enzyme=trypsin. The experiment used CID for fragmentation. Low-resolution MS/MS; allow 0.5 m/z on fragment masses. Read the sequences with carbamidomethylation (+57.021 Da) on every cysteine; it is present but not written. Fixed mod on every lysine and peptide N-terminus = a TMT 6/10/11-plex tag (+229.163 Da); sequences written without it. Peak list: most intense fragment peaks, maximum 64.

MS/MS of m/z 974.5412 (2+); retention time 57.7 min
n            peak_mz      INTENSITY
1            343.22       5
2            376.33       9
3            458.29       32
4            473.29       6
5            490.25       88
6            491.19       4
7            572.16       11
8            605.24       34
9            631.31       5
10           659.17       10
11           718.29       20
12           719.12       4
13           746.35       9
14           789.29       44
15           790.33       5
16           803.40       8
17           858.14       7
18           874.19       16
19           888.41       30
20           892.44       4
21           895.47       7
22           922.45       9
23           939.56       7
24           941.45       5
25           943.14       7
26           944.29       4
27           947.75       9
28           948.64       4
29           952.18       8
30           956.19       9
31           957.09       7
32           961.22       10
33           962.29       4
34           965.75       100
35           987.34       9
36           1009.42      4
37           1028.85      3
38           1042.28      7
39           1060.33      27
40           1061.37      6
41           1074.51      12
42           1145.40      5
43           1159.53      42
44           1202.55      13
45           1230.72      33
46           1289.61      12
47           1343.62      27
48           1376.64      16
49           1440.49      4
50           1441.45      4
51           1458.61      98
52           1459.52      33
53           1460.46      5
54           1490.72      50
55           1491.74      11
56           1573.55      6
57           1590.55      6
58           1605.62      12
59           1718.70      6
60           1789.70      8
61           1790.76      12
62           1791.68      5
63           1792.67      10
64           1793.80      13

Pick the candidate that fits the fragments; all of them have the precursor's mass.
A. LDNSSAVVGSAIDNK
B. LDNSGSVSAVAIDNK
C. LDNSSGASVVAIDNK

Answer: C, LDNSSGASVVAIDNK. Matches among the b and y ions: 20 for A, 22 for B and 27 for C.

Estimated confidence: 99%
Explained peaks: 343.22: b1; 376.33: y1; 458.29: b2; 473.29: y2-NH3; 490.25: y2; 491.19: y2 isotope; 572.16: b3; 605.24: y3; 631.31: a4; 659.17: b4; 718.29: y4; 719.12: y4 isotope; 746.35: b5; 789.29: y5; 790.33: y5 isotope; 874.19: b7; 888.41: y6; 961.22: b8; 962.29: b8 isotope; 965.75: precursor-H2O^2; 987.34: y7; 1042.28: b9-H2O; 1060.33: b9; 1061.37: b9 isotope; 1074.51: y8; 1159.53: b10; 1202.55: y10; 1230.72: b11; 1289.61: y11; 1343.62: b12; 1376.64: y12; 1440.49: b13-H2O; 1458.61: b13; 1459.52: b13 isotope; 1490.72: y13; 1491.74: y13 isotope; 1605.62: y14